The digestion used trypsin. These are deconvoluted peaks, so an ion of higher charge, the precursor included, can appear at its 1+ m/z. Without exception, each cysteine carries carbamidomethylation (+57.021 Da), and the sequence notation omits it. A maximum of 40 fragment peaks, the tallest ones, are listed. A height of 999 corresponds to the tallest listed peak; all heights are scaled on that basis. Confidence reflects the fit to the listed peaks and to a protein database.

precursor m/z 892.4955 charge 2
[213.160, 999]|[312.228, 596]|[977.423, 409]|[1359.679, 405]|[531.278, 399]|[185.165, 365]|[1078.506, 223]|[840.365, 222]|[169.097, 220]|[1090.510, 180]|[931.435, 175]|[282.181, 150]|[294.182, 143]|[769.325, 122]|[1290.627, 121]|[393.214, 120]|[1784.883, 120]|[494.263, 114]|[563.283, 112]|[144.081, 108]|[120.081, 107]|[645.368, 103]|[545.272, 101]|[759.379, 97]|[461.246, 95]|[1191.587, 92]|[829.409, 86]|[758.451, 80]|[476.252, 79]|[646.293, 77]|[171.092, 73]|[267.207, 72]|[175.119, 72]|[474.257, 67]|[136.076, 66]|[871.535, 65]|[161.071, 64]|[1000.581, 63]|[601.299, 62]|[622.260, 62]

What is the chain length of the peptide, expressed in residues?
It has 17 residues.

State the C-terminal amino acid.
K, lysine.

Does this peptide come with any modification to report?
No, none.

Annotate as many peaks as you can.
y4 474.257
y5 531.278
y9 931.435
y10 1078.506
y11 1191.587
y13 1359.679
b2 213.160
b3 312.228
a2 185.165
int. PA 169.097
int. LPA 282.181
int. PAIFGD 601.299
Imm-F 120.081

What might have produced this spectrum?
VIVLPAIFGDLDGPTEK
Probability: 99%